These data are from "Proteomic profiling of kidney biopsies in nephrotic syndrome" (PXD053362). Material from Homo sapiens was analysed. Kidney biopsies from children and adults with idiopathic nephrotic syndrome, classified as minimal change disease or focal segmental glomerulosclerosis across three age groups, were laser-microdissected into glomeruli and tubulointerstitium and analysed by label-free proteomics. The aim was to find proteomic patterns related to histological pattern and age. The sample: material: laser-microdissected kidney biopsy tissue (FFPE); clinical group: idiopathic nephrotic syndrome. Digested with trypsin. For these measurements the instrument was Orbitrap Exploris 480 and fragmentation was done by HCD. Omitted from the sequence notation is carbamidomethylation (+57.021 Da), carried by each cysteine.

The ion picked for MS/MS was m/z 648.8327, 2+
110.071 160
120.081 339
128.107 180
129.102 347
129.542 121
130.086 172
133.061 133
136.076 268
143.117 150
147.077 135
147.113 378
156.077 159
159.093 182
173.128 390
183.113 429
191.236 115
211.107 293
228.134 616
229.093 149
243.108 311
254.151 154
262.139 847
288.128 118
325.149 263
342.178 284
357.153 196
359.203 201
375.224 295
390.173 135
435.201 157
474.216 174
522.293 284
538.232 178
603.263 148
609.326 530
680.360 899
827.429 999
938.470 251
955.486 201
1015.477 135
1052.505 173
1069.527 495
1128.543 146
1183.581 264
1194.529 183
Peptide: LNNQFASFIDK (high)
Mods: none; Theoretical neutral mass: 1295.6510 Da; Precursor error: -0.1 ppm; Intensity explained: 67%; Residues whose order the peaks leave open: none
Matched peaks: 147.11 -> y1; 262.14 -> y2; 375.22 -> y3; 522.29 -> y4; 609.33 -> y5; 680.36 -> y6; 827.43 -> y7; 955.49 -> y8; 1069.53 -> y9; 1183.58 -> y10; 228.13 -> b2; 342.18 -> b3; 129.10 -> y1-H2O; 130.09 -> y1-NH3; 938.47 -> y8-NH3; 1052.51 -> y9-NH3; 211.11 -> b2-NH3; 325.15 -> b3-NH3; 229.09 -> NN internal; 243.11 -> NQ internal; 357.15 -> NNQ internal; 120.08 -> imm F